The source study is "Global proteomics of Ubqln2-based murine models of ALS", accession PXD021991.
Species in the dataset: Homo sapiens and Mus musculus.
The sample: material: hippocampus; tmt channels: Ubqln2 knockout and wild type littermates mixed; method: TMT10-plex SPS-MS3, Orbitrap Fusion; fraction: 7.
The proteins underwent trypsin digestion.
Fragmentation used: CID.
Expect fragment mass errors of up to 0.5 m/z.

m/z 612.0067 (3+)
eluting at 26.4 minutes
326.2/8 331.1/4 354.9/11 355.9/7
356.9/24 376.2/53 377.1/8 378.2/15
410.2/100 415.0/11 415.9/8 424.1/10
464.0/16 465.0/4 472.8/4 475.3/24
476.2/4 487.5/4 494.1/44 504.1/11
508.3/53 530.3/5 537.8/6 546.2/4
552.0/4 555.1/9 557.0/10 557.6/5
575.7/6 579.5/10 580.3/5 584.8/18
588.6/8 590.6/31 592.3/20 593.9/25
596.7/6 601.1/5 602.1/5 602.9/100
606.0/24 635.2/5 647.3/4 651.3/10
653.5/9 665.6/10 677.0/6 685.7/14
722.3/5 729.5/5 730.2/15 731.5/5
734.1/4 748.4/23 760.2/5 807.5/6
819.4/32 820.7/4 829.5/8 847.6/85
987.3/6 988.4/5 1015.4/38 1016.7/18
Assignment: (tmt)-PHPQASPAPAM(ox)QK(tmt)
Reliability: 99%
Mods: a TMT 6/10/11-plex tag on the N-terminus, oxidation on M11 and a TMT 6/10/11-plex tag on K13
Error: +0.5 ppm
Explained intensity: 45%
Backbone bonds with an ion: 9 of 12
Protein's organism: Mus musculus
Measured neutral mass: 1832.998 Da
Identified fragments:
326.2/8(?) 331.1/4(?) 354.9/11(?) 355.9/7(?)
356.9/24(?) 376.2/53(y1) 377.1/8(y1 M+1) 378.2/15(?)
410.2/100(y5^2) 415.0/11(?) 415.9/8(?) 424.1/10(b6^2)
464.0/16(?) 465.0/4(?) 472.8/4(b7^2) 475.3/24(?)
476.2/4(?) 487.5/4(?) 494.1/44(y7^2) 504.1/11(y2)
508.3/53(b8^2) 530.3/5(?) 537.8/6(y8^2) 546.2/4(?)
552.0/4(?) 555.1/9(?) 557.0/10(b9^2) 557.6/5(?)
575.7/6(?) 579.5/10(?) 580.3/5(?) 584.8/18(?)
588.6/8(?) 590.6/31(?) 592.3/20(b10^2) 593.9/25(?)
596.7/6(?) 601.1/5(?) 602.1/5(?) 602.9/100(?)
606.0/24(prec-H2O^3) 635.2/5(?) 647.3/4(?) 651.3/10(y3)
653.5/9(?) 665.6/10(b11^2) 677.0/6(?) 685.7/14(y11^2)
722.3/5(y4) 729.5/5(?) 730.2/15(b12^2) 731.5/5(?)
734.1/4(?) 748.4/23(?) 760.2/5(?) 807.5/6(?)
819.4/32(y5) 820.7/4(?) 829.5/8(?) 847.6/85(?)
987.3/6(y7) 988.4/5(?) 1015.4/38(b8) 1016.7/18(?)